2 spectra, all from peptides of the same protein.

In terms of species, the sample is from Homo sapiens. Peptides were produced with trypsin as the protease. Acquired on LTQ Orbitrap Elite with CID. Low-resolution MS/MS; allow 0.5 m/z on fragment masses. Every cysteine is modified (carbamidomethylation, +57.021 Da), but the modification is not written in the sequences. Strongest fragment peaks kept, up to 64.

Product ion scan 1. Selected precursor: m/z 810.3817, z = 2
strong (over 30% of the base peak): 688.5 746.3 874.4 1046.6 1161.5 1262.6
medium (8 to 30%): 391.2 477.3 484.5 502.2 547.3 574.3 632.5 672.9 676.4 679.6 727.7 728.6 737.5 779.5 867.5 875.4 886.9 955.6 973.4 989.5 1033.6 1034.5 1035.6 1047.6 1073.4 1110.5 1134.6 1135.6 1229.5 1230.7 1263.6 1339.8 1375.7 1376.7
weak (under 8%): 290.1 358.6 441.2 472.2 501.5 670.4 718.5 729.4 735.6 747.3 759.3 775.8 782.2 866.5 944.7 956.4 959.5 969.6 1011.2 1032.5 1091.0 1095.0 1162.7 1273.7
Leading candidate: IMLTDGDPTEGVTDR (near certain)
Peak annotations:
- 290.1: y2
- 391.2: y3
- 441.2: b4-H2O
- 547.3: y5
- 574.3: b5
- 676.4: y6
- 688.5: y13++
- 718.5: a7
- 746.3: b7
- 747.3: b7 isotope
- 759.3: y7-H2O
- 874.4: y8
- 875.4: y8 isotope
- 989.5: y9
- 1046.6: y10
- 1047.6: y10 isotope
- 1073.4: b10
- 1161.5: y11
- 1162.7: y11 isotope
- 1229.5: b12
- 1262.6: y12
- 1263.6: y12 isotope
- 1375.7: y13
- 1376.7: y13 isotope

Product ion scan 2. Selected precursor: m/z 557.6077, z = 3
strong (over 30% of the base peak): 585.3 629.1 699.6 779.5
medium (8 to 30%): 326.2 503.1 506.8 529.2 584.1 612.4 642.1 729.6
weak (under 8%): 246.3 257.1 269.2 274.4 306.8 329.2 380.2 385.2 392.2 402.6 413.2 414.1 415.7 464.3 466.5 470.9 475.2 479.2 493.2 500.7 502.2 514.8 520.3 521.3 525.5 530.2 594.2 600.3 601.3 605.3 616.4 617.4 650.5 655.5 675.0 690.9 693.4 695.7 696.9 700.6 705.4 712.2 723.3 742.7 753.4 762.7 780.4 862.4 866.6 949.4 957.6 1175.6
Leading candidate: ICDLLVANNHFAHF (near certain)
Peak annotations:
- 479.2: y8++
- 502.2: b4
- 503.1: b13+++ or y4-H2O
- 521.3: y4
- 529.2: y9++
- 585.3: y10++
- 642.1: y11++
- 699.6: y12++
- 753.4: b13++
- 779.5: y13++

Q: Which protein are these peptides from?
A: Inter-alpha-trypsin inhibitor heavy chain H1 (ITIH1, P19827).

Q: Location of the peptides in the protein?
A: ICDLLVANNHFAHF (267-280), IMLTDGDPTEGVTDR (399-413).

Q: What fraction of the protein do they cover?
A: 29 of its 911 residues (3%).